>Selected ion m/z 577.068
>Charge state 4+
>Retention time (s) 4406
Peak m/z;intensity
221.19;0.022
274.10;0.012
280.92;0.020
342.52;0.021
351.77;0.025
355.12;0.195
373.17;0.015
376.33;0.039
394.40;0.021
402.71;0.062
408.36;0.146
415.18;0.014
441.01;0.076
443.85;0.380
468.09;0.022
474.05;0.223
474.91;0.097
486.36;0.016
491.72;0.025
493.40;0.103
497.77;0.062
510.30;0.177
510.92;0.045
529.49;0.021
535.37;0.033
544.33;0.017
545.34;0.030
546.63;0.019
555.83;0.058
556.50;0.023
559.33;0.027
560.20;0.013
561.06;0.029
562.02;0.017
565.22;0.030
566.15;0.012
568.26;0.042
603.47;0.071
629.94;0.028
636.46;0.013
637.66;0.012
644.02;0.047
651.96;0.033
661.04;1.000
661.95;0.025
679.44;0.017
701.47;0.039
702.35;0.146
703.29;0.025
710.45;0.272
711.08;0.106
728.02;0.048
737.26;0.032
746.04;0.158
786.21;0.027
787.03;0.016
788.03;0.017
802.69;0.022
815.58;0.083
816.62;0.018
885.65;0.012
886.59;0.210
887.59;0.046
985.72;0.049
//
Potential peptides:
- (tmt)-QQTDIAVN(deam)WAGGLHHAK(tmt) (98%)
Elemental formula: C97[13C]8H163N27[15N]2O29
Intensity explained: 66%
Organism: Homo sapiens
Measured neutral mass: 2304.243 Da
Order taken from the database: Q1-D4, A10-A16
Ions assigned: 376.33 (y_1), 408.36 (b_5++), 443.85 (b_6++), 474.05 (y_11+++), 493.40 (b_7++), 510.30 (y_8++), 603.47 (y_9++), 661.04 (y_10++), 702.35 (b_4), 703.29 (b_4 iso1), 710.45 (y_11++), 746.04 (y_12++), 802.69 (y_13++), 815.58 (b_5), 886.59 (b_6), 887.59 (b_6 iso1), 985.72 (b_7)

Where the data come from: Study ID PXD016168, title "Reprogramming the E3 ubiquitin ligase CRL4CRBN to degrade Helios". Organism of origin: Homo sapiens. The digest was prepared with trypsin. Fragmentation by CID; spectra measured on Orbitrap Fusion Lumos. MS2 resolution: low (0.5 m/z tolerance).